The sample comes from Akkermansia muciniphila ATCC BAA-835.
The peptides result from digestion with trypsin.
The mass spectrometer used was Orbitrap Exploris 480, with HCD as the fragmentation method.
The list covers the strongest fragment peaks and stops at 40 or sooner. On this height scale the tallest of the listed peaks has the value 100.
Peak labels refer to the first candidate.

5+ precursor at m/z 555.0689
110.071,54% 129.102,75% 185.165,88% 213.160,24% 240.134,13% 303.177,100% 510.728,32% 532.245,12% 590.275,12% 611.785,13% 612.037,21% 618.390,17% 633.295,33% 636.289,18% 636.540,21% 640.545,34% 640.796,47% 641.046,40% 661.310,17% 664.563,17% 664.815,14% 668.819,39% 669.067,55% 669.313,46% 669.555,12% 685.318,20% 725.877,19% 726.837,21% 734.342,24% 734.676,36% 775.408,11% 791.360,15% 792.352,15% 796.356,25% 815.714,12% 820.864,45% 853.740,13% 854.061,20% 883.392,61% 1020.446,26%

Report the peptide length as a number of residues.
The peptide has 24 residues.

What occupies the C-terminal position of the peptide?
R (arginine).

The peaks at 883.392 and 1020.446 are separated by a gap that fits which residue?
Difference 137.054, in line with histidine (H) (residue mass 137.059).

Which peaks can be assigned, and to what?
303.177	y2 +QR
532.245	y4 +ND
633.295	y5 +T
796.356	y6 +Y
883.392	y7 +S
1020.446	y8 +H
510.728	y8²⁺
661.310	y11²⁺ +STI
726.837	y12²⁺ +M
792.352	y13²⁺ +M
820.864	y14²⁺ +G
590.275	y15³⁺ +K
685.318	y18³⁺ +GVE
734.342	y19³⁺ +F
213.160	b2 +VL
185.165	a2
110.071	Imm-H
734.676	y19³⁺ iso1

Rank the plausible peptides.
VLDDKFGVEKGMMSTIHSYTNDQR
Assignment confidence: high, 99%

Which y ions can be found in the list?
y2, y4, y5, y6, y7, y8, y11, y12, y13, y14, y15, y18 and y19.

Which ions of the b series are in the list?
b2.

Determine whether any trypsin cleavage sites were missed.
The chain stayed uncut after K5 and K10, which makes 2.